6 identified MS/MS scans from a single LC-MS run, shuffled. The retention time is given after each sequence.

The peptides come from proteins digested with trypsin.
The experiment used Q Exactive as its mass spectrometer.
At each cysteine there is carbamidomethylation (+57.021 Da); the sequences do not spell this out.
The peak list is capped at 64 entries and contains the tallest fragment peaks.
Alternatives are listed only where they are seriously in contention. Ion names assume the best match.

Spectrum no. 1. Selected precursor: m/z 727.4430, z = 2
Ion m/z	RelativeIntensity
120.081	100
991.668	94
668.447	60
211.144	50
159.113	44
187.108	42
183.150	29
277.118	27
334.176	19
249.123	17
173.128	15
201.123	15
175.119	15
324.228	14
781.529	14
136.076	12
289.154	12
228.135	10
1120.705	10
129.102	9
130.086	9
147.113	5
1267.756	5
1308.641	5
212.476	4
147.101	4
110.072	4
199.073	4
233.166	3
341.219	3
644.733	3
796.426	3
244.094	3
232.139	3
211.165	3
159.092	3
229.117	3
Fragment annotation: y(1) at 175.119 | y(2) at 232.139 | y(6) at 668.447 | y(7) at 781.529 | y(9) at 991.668 | y(10) at 1120.705 | b(2) at 187.108 | b(3) at 334.176 | a(2) at 159.113 | internal-PL-CO at 183.150 | internal-PL at 211.144 | internal-FE-CO at 249.123 | internal-FE at 277.118 | internal-PLL at 324.228 | imm. F at 120.081
Ranked matches:
#1 SVFEPLLPLILGR (prob. 99%)
Eluted at 41.6 min

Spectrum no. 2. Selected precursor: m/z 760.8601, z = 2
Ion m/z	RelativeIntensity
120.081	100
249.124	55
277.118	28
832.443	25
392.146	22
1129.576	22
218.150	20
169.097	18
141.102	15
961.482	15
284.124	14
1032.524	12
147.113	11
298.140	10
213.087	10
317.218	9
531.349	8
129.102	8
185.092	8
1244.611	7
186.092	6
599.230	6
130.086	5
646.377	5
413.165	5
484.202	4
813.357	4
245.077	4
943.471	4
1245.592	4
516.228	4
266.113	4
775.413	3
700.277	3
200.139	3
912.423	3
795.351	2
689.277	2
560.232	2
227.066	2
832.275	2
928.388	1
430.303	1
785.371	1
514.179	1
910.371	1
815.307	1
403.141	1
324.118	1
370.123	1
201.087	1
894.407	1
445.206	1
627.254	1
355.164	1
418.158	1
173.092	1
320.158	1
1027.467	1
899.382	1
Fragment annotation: y(1) at 147.113 | y(2) at 218.150 | y(3) at 317.218 | y(4) at 430.303 | y(5) at 531.349 | y(6) at 646.377 | y(7) at 775.413 | y(8) at 832.443 | y(9) at 961.482 | y(10) at 1032.524 | y(11) at 1129.576 | y(12) at 1244.611 | b(2) at 277.118 | b(3) at 392.146 | b(5) at 560.232 | b(6) at 689.277 | y(1)-H2O at 129.102 | y(1)-NH3 at 130.086 | y(2)-H2O at 200.139 | y(9)-H2O at 943.471 | a(2) at 249.124 | internal-PA-CO at 141.102 | internal-PA at 169.097 | internal-AE-CO at 173.092 | internal-DP-CO at 185.092 | internal-AE at 201.087 | internal-DP at 213.087 | internal-ED-H2O at 227.066 | internal-ED at 245.077 | internal-DPA at 284.124 | internal-PAE at 298.140 | internal-PAEG at 355.164 | internal-EDPA at 413.165 | internal-PAEGE at 484.202 | internal-PAEGED at 599.230 | imm. F at 120.081
Ranked matches:
#1 FEDPAEGEDTLVAK (prob. 99%)
Eluted at 20.8 min

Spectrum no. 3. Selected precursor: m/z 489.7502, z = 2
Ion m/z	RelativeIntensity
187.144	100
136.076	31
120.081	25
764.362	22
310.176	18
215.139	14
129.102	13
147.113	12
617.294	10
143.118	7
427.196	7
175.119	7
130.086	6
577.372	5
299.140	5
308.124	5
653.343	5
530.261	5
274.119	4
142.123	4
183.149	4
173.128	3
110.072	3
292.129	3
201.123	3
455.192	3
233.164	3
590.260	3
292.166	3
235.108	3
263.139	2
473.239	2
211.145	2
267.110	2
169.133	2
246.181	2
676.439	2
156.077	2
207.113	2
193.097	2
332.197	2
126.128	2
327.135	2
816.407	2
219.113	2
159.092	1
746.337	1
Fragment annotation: y(1) at 147.113 | y(2) at 310.176 | y(3) at 473.239 | y(4) at 530.261 | y(5) at 617.294 | y(6) at 764.362 | b(2) at 215.139 | y(1)-H2O at 129.102 | y(1)-NH3 at 130.086 | y(2)-H2O at 292.166 | a(2) at 187.144 | internal-FS-CO at 207.113 | internal-FS at 235.108 | internal-FSG-H2O at 274.119 | internal-FSG at 292.129 | internal-YY-CO at 299.140 | internal-SGY at 308.124 | internal-YY at 327.135 | internal-FSGY at 455.192 | imm. F at 120.081 | imm. Y at 136.076
Ranked matches:
#1 TLFSGYYK (prob. 99%)
Eluted at 20.2 min

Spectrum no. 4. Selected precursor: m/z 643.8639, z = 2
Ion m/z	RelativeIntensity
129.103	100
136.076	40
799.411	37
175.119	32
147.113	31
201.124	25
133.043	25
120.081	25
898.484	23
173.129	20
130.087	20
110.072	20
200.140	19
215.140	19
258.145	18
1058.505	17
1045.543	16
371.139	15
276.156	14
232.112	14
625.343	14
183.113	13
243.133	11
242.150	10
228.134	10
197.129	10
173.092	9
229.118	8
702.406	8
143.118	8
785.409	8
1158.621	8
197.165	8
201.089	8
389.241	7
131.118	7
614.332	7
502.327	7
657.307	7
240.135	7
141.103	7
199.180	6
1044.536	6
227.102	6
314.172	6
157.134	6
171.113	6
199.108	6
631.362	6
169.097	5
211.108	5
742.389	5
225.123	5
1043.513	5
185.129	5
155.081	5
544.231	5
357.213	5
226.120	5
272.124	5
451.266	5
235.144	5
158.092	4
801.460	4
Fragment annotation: y(1) at 147.113 | y(2) at 276.156 | y(3) at 389.241 | y(4) at 502.327 | y(5) at 631.362 | y(6) at 702.406 | y(7) at 801.460 | y(9) at 1045.543 | y(10) at 1158.621 | b(3) at 357.213 | b(7) at 785.409 | b(8) at 898.484 | y(1)-H2O at 129.103 | y(1)-NH3 at 130.087 | y(2)-H2O at 258.145 | y(5)-NH3 at 614.332 | internal-AEL at 314.172
Ranked matches:
#1 KLDEVAELIEK (prob. 99%)
Eluted at 21.9 min

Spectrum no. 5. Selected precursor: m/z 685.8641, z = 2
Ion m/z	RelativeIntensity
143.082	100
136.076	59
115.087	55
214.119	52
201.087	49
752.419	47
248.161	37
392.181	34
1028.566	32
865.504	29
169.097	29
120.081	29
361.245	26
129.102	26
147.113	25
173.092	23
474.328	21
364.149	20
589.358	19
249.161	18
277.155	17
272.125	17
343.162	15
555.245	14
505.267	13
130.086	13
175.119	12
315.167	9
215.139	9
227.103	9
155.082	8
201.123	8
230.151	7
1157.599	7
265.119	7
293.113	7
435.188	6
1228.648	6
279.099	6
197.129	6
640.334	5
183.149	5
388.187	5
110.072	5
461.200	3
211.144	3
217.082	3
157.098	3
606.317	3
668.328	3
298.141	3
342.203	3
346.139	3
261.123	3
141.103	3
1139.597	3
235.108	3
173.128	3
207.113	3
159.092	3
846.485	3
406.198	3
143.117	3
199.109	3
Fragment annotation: y(1) at 147.113 | y(2) at 248.161 | y(3) at 361.245 | y(4) at 474.328 | y(5) at 589.358 | y(6) at 752.419 | y(7) at 865.504 | y(8) at 1028.566 | y(9) at 1157.599 | y(10) at 1228.648 | b(2) at 143.082 | b(3) at 214.119 | b(4) at 343.162 | y(1)-H2O at 129.102 | y(1)-NH3 at 130.086 | y(2)-H2O at 230.151 | y(9)-H2O at 1139.597 | y(10)-NH3 2+ at 606.317 | a(2) at 115.087 | a(4) at 315.167 | internal-AE-CO at 173.092 | internal-LT-H2O at 197.129 | internal-AE at 201.087 | internal-LT at 215.139 | internal-YL-CO at 249.161 | internal-EY-CO at 265.119 | internal-AAE at 272.125 | internal-YL at 277.155 | internal-YD at 279.099 | internal-EY at 293.113 | internal-DIL at 342.203 | internal-AEY-H2O at 346.139 | internal-AEY at 364.149 | internal-EYL-H2O at 388.187 | internal-LYD at 392.181 | internal-EYL at 406.198 | internal-AAEY at 435.188 | internal-LYDI at 505.267 | internal-YLYD at 555.245 | imm. Y at 136.076
Ranked matches:
#1 AAAEYLYDILTK (prob. 99%)
Eluted at 33.6 min

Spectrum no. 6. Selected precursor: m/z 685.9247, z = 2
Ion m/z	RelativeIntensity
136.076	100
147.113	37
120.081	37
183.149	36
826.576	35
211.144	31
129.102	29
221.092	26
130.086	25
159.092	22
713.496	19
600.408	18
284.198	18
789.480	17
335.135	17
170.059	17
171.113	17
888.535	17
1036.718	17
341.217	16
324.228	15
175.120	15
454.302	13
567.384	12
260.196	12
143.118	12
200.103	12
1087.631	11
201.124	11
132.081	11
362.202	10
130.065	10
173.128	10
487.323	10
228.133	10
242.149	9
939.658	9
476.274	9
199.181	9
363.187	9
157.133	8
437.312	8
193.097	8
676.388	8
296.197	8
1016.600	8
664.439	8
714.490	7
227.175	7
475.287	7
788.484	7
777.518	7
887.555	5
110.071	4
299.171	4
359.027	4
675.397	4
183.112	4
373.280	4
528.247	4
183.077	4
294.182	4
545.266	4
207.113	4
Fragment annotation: y(1) at 147.113 | y(2) at 260.196 | y(3) at 373.280 | y(4) at 487.323 | y(5) at 600.408 | y(6) at 713.496 | y(7) at 826.576 | y(8) at 939.658 | y(9) at 1036.718 | b(2) at 221.092 | b(3) at 335.135 | b(5) at 545.266 | y(1)-H2O at 129.102 | y(1)-NH3 at 130.086 | b(5)-NH3 at 528.247 | a(2) at 193.097 | internal-PII at 324.228 | internal-ILN at 341.217 | internal-PIII at 437.312 | internal-IILN at 454.302 | internal-PIIILN at 664.439 | imm. Y at 136.076
Ranked matches:
#1 YGNPIIILNLIK (prob. 99%)
Eluted at 37.8 min